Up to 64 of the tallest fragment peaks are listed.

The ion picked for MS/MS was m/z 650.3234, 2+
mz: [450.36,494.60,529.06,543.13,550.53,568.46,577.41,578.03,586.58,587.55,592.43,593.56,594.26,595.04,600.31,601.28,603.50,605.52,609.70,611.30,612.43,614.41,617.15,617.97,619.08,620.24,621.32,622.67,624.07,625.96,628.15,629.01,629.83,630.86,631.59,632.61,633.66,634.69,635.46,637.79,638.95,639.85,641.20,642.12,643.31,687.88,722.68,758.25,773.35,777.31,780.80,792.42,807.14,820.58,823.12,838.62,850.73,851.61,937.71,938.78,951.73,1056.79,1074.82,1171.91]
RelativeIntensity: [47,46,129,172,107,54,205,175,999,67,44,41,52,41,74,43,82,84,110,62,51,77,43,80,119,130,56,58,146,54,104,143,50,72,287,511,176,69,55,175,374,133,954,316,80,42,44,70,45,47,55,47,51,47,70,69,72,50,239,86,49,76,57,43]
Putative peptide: GAPHSASMVLSDK - 98%
Modified residues: none
Formula: C54H90N16O19S
Error: +2.6 ppm
Share of listed intensity explained: 31%
Bonds covered: 3 of 12
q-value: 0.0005
Precursor neutral mass: 1298.632 Da
Order taken from the database: G1-A2, P3-H4, A6-K13
Assigned peaks:
450.36 → b5
577.41 → b12++ or y11-H2O++
586.58 → y11++
641.20 → parent-H2O++
937.71 → y9
938.78 → y9 iso1

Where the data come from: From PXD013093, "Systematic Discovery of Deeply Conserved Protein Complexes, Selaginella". Sample species: Selaginella moellendorffii. The sample: run type: fraction series; material: green tissue; extract: native protein extract, size exclusion chromatography; fraction: SEC fraction 20. Protease used: trypsin. The experiment used Orbitrap Fusion Lumos as its mass spectrometer. MS2 resolution: low (0.5 m/z tolerance).